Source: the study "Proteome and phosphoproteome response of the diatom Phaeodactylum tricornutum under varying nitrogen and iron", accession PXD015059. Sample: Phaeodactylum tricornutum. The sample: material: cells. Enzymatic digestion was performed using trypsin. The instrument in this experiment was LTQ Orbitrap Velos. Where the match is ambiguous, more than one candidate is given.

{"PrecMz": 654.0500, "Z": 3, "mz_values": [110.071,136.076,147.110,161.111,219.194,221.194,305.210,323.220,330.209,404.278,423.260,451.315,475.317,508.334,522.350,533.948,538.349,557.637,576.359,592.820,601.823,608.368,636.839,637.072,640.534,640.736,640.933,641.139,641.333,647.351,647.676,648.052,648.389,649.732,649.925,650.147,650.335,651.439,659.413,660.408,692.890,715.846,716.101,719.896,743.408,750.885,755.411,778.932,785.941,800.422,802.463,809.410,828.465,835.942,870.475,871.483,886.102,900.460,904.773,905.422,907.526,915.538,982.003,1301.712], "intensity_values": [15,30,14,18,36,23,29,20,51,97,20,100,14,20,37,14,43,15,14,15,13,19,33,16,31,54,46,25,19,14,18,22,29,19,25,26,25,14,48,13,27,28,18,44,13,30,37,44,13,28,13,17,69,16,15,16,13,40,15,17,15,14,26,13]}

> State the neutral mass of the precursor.
With 1.00728 as the proton mass, (m/z − 1.00728) × 3 = 1959.128 Da.

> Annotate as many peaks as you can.
451.315 -> y1, 522.350 -> y2, 659.413 -> y3, 330.209 -> y3^2, 423.260 -> y5^2, 692.890 -> y10^2, 743.408 -> y11^2, 778.932 -> y12^2, 404.278 -> b1, 475.317 -> b2, 576.359 -> b3, 802.463 -> b5, 915.538 -> b6, 1301.712 -> b10, 719.896 -> b11^2, 755.411 -> b12^2, 648.052 -> precursor-H2O^3, 110.071 -> imm(H), 305.210 -> tag ion, 648.389 -> precursor-H2O^3 M+1

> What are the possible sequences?
[+304.2054]-VATPEIAQ[+0.9840]SVHAK[+304.2054]
Probability correct: 95%

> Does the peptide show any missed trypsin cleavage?
No missed sites.